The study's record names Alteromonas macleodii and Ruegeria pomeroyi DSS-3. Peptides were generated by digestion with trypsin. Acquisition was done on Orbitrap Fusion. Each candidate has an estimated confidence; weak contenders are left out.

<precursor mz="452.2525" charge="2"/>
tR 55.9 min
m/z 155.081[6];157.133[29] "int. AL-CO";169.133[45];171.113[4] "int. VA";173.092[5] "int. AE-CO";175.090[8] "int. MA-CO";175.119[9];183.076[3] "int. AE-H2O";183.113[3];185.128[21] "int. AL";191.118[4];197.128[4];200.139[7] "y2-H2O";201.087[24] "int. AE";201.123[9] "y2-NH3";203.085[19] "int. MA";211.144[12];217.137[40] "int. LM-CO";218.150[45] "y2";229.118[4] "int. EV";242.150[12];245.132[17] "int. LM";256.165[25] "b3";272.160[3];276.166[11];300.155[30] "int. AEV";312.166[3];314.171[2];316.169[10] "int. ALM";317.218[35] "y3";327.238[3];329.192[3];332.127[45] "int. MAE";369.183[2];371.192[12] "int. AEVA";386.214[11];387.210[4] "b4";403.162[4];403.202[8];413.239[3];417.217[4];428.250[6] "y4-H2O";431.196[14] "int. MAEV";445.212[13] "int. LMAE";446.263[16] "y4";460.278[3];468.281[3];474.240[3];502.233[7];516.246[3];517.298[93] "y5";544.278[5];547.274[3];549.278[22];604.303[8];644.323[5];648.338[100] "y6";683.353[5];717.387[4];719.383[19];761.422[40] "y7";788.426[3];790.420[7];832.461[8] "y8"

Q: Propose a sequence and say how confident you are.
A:
1. AALMAEVAK | 0.99

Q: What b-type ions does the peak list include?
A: b3 and b4.